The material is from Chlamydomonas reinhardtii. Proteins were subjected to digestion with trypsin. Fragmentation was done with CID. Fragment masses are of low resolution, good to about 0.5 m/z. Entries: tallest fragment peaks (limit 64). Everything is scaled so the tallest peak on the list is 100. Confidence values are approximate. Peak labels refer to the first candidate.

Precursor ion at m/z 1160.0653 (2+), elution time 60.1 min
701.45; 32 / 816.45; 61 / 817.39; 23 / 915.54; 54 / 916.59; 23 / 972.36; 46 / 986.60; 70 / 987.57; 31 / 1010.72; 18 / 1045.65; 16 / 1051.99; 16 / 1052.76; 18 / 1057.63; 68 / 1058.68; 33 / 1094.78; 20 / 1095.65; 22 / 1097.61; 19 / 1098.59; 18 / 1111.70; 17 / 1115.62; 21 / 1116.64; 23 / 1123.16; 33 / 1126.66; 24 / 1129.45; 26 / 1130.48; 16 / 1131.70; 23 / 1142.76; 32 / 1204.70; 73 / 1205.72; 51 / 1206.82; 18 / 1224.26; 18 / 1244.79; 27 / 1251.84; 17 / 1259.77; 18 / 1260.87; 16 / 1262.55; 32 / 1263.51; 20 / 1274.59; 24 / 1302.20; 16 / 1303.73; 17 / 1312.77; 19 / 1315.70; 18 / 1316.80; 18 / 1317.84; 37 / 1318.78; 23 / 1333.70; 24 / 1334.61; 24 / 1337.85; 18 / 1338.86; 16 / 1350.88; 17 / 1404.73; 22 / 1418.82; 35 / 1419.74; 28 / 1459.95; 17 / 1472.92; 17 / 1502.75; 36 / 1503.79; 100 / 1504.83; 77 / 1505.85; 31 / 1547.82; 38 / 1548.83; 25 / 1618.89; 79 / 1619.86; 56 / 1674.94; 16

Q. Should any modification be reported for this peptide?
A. Yes, namely carbamidomethylation on C3.

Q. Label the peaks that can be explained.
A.
m/z 701.45: y(6)
m/z 816.45: y(7)
m/z 817.39: y(7) 13C
m/z 915.54: y(8)
m/z 916.59: y(8) 13C
m/z 972.36: y(18) 2+
m/z 986.60: y(9)
m/z 987.57: y(9) 13C
m/z 1057.63: y(10)
m/z 1058.68: y(10) 13C
m/z 1097.61: b(10)-H2O
m/z 1115.62: b(10)
m/z 1116.64: y(20) 2+
m/z 1204.70: y(11)
m/z 1205.72: y(11) 13C
m/z 1262.55: b(11)
m/z 1263.51: b(11) 13C
m/z 1315.70: b(12)-H2O
m/z 1317.84: y(12)
m/z 1318.78: y(12) 13C
m/z 1333.70: b(12)
m/z 1334.61: b(12) 13C
m/z 1404.73: b(13)
m/z 1418.82: y(13)
m/z 1419.74: y(13) 13C
m/z 1503.79: b(14)
m/z 1504.83: b(14) 13C
m/z 1547.82: y(14)
m/z 1548.83: y(14) 13C
m/z 1618.89: y(15)
m/z 1619.86: y(15) 13C

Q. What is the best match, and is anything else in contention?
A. SEC[+57.0215]PQVAETLFAAVDNAVLER
Conf.: 99%
Alternative assignments: n/a

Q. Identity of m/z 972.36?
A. m/z 972.36 is identified as y(18) 2+, representing the last 18 residues (PQVAETLFAAVDNAVLER), charge 2+.

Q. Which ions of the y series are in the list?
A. y6, y7, y8, y9, y10, y11, y12, y13, y14, y15, y18 and y20.

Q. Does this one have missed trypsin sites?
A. It has none.

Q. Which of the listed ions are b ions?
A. b10, b11, b12, b13 and b14.